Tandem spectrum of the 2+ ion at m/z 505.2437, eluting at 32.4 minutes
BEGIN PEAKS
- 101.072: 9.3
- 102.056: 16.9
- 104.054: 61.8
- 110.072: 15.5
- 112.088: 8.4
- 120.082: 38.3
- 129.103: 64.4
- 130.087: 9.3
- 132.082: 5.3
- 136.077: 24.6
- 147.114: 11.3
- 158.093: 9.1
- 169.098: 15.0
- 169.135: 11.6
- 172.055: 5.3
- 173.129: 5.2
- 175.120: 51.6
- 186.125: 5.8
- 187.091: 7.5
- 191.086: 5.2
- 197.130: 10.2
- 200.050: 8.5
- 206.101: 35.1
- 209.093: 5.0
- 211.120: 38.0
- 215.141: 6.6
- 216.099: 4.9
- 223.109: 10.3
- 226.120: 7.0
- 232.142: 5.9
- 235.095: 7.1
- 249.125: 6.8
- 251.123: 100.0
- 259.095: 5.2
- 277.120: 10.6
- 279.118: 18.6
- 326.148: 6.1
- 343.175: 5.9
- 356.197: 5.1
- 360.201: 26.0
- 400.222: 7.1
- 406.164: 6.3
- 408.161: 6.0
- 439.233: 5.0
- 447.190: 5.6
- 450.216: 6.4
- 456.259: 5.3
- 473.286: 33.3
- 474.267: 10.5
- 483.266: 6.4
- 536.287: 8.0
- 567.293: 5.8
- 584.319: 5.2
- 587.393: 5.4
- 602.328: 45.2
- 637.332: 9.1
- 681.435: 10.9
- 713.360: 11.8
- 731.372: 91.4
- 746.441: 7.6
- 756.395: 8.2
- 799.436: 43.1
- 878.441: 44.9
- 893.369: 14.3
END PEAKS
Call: MFEELGQR, confident
Formula: C43H68N12O14S; Theoretical neutral mass: 1008.4699 Da; Mass error: +3.0 ppm; Bond coverage: 6 of 7; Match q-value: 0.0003; Order not shown by the fragments: G6-Q7
Peak annotations:
ion	m/z
a2	251.12
y6	731.37
immonium M	104.05
y1	175.12
y5	602.33
y7	878.44
immonium F	120.08
y4	473.29
y3	360.20
b2	279.12
immonium E	102.06
y6-H2O	713.36
int FE	277.12
immonium Q	101.07
y1-NH3	158.09
immonium R-NH3	112.09
int FE-CO	249.13
int FEE	406.16
b3	408.16
y3-NH3	343.18
y4-NH3	456.26
int EE	259.10
y5-H2O	584.32

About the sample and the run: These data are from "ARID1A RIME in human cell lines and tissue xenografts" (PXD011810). The sample was taken from Homo sapiens. Recorded for this sample: treatment: BRG1 immunoprecipitation; extract: chromatin-bound proteins (RIME); method: Q Exactive HF, data-dependent MS2, label-free. The protease used was trypsin. The peptide ions were fragmented by HCD.